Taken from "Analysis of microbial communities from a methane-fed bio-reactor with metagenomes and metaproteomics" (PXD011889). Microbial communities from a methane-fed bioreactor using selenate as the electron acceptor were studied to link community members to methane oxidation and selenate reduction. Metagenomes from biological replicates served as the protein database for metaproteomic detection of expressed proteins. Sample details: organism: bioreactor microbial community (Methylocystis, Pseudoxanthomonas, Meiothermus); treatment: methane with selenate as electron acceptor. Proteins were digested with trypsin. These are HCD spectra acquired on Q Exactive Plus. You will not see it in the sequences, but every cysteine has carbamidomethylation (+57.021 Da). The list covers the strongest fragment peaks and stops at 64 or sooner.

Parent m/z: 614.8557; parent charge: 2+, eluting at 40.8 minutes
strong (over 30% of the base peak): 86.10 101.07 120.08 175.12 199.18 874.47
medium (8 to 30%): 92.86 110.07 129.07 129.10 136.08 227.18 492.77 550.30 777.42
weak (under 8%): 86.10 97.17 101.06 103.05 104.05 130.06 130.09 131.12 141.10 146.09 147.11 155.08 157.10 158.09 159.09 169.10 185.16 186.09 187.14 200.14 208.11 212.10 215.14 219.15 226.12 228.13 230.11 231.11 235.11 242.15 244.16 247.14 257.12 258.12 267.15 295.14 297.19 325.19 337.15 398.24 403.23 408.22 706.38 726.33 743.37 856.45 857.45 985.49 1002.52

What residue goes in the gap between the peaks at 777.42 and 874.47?
The two peaks differ by 97.05; this matches proline (P), residue mass 97.05.

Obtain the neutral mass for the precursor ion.
The m/z less the proton mass (1.00728), all multiplied by 2, is 1227.697 Da.

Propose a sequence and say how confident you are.
  LLQPAGVFLDR, 0.99

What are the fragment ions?
101.07 [immonium Q] | 86.10 [immonium L/I] | 120.08 [immonium F] | 874.47 [y8] | 199.18 [a2] | 175.12 [y1] | 129.07 [int(AG)] | 550.30 [y4] | 227.18 [b2] | 129.10 [int(GV-CO)] | 492.77 [y9-H2O^2+] | 777.42 [y7] | 242.15 [int(LQ)] | 219.15 [int(VF-CO)] | 169.10 [int(PA)] | 706.38 [y6] | 141.10 [int(PA-CO)] | 226.12 [int(QP)] | 857.45 [y8-NH3] | 157.10 [int(GV)] | 325.19 [y5^2+] | 856.45 [y8-H2O] | 247.14 [int(VF)] | 158.09 [y1-NH3] | 403.23 [y3] | 228.13 [int(AGV)]

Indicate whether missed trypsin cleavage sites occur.
Count: 0.